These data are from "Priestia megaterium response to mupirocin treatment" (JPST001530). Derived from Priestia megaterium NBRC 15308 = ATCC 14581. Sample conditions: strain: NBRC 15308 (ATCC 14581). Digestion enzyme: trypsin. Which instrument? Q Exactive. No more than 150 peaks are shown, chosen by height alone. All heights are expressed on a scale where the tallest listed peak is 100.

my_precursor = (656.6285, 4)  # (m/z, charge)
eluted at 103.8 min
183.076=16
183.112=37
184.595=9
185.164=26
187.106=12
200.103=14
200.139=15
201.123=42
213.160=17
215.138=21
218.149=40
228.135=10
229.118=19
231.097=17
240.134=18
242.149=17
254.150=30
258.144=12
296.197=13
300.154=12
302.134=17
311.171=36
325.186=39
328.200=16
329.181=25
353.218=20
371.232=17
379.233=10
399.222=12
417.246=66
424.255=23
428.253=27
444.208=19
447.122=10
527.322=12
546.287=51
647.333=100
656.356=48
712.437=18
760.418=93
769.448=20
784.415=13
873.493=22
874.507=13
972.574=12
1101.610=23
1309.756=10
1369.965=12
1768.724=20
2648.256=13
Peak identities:
218.149	y2
417.246	y4
546.287	y5
647.333	y6
760.418	y7
873.493	y8
972.574	y9
1101.610	y10
242.149	b3
784.415	b9
200.139	y2-H2O
201.123	y2-NH3
329.181	y3-NH3
428.253	y8-H2O++
325.186	b4-H2O
424.255	b5-H2O
185.164	int(IV-CO)
200.103	int(AQ)
213.160	int(IV)
215.138	int(IT)
228.135	int(GVA)
229.118	int(DI)
231.097	int(TE)
240.134	int(EK-H2O)
258.144	int(EK)
300.154	int(ADI)
302.134	int(TEA)
399.222	int(VADI)
444.208	int(GEKE)
Peptide call: AGITVGVADIVVLGEKEVILTEAQAK
Posterior probability: 90%
Alternatives: n/a
Error: +0.2 ppm
Explained intensity: 68%
Bonds covered: 10 of 25
Protein match: DNA-directed RNA polymerase subunit beta' (rpoC, A0A0B6AHY8)
Position in protein: 654-679
Measured neutral mass: 2622.485 Da
Order not shown by the fragments: A1-I3, T4-D9, I10-K16, A23-Q24, A25-K26